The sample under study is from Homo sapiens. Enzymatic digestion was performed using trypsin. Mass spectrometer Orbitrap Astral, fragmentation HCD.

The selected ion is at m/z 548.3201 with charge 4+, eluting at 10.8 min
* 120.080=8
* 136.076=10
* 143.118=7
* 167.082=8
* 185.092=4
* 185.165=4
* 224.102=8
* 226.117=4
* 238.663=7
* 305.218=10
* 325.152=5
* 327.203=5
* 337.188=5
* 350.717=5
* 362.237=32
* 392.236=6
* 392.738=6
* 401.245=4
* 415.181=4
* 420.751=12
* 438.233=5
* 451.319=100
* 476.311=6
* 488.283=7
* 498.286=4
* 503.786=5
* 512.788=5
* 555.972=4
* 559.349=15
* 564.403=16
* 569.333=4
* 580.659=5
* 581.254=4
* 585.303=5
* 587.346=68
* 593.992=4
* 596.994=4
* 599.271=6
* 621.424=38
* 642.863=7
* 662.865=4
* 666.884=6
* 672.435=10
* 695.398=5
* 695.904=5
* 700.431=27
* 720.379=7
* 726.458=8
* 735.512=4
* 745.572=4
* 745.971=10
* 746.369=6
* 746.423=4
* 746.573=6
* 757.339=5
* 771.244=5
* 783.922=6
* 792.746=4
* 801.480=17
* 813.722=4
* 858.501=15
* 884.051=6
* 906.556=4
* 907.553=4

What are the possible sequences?
1. (+304.21)-GPQITGPSLEGDLGLK(+304.21) (confidence 99%)

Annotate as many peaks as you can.
y1	451.319
y2	564.403
y3	621.424
y6	906.556
y10++	666.884
y11++	695.398
b1	362.237
b3	587.346
b4	700.431
b5	801.480
b6	858.501
b3-H2O	569.333
a3	559.349
a4	672.435
internal-PS-H2O	167.082
internal-PS	185.092
internal-PQ	226.117
internal-LEGD	415.181
y11++ 13C	695.904
y6 13C	907.553

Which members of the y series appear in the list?
y1, y2, y3, y6, y10 and y11.

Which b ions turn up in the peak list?
b1, b3, b4, b5 and b6.

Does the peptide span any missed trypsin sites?
Missed sites: 0.